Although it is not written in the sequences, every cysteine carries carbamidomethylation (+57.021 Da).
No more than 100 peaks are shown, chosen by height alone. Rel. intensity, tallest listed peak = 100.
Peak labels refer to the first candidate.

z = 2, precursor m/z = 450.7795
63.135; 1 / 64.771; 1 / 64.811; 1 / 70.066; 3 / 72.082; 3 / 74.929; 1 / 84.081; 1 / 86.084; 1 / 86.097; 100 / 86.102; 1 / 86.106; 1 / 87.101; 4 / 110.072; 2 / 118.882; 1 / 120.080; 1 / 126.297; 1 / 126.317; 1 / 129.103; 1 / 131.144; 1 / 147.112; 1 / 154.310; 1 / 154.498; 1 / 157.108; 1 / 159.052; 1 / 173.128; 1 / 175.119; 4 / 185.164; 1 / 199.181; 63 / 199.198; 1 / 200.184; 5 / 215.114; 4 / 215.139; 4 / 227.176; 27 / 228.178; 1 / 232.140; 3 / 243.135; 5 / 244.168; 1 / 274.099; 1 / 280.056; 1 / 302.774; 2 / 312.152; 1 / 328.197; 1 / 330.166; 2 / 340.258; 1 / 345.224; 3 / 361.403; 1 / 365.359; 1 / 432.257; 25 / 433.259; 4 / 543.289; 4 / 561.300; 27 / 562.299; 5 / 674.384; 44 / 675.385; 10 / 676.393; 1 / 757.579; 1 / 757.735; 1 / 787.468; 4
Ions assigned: y1 +R = 175.119, y2 +G = 232.140, y3 +I = 345.224, y4 +S = 432.257, y5 +E = 561.300, y6 +L = 674.384, y7 +L = 787.468, b2 +LL = 227.176, b3 +L = 340.258, y1-H2O = 157.108, y2-NH3 = 215.114, y3-NH3 = 328.197, y5-H2O = 543.289, a2 = 199.181, internal LE-CO = 215.139, internal LE = 243.135, internal LES = 330.166, L/I immonium = 86.097, L/I immonium iso1 = 87.101, a2 iso1 = 200.184, b2 iso1 = 228.178, y4 iso1 = 433.259, y5 iso1 = 562.299, y6 iso1 = 675.385, y6 iso2 = 676.393
What it could be:
1. LLLESIGR [0.99]
Modifications: none | Calculated monoisotopic mass: 899.5440 Da | Backbone bonds with an ion: 7 of 7 | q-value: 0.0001 | Residues whose order the peaks leave open: none

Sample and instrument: The sample under study is from Drosophila melanogaster. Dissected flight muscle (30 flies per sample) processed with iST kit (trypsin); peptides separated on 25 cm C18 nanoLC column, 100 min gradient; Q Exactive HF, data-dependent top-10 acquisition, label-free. Experimental condition: material: flight muscle. The sample was digested using trypsin. Spectra from Q Exactive HF, fragmentation method HCD.